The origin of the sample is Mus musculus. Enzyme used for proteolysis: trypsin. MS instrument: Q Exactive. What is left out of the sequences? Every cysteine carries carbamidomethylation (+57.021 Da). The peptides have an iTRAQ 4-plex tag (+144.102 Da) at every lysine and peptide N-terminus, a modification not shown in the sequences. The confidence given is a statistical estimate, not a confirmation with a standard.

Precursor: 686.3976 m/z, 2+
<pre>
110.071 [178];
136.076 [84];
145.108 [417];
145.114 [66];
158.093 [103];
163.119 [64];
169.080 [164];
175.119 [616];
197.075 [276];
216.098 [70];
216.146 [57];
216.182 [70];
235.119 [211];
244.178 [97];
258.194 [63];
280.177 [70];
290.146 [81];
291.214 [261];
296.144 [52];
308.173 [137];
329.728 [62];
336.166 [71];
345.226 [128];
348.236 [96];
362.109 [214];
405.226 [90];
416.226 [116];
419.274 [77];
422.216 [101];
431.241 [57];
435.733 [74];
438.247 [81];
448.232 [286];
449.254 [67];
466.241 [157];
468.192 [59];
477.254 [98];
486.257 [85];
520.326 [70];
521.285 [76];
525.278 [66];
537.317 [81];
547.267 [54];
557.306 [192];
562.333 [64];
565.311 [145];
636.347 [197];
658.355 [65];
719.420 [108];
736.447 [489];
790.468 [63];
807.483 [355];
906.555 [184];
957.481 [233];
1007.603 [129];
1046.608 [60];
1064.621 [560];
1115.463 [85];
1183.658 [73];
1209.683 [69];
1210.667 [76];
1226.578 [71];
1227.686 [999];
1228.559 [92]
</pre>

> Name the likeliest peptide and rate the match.
YGTVAPHTLIR
Estimated confidence: 99%
Other possibilities: none close

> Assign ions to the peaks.
y1	175.119
y6	736.447
y7	807.483
y8	906.555
y9	1007.603
y10	1064.621
b1	308.173
b3	466.241
b4	565.311
b5	636.347
b7²⁺	435.733
b8²⁺	486.257
y1-NH3	158.093
y6-NH3	719.420
y10-H2O	1046.608
b3-H2O	448.232
b8-H2O²⁺	477.254
a1	280.177
a3	438.247
a4	537.317
int. PH	235.119
int. PHT	336.166
int. VAPH	405.226
int. PHTL	449.254
int. PHTLI	562.333
H immonium	110.071
Y immonium	136.076
whole tag	145.108

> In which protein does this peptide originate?
Dynein axonemal heavy chain 17 (Dnah17, Q69Z23), residues 2516 to 2526.

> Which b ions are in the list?
b1, b3, b4, b5, b7 and b8.

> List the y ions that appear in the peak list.
y1, y6, y7, y8, y9 and y10.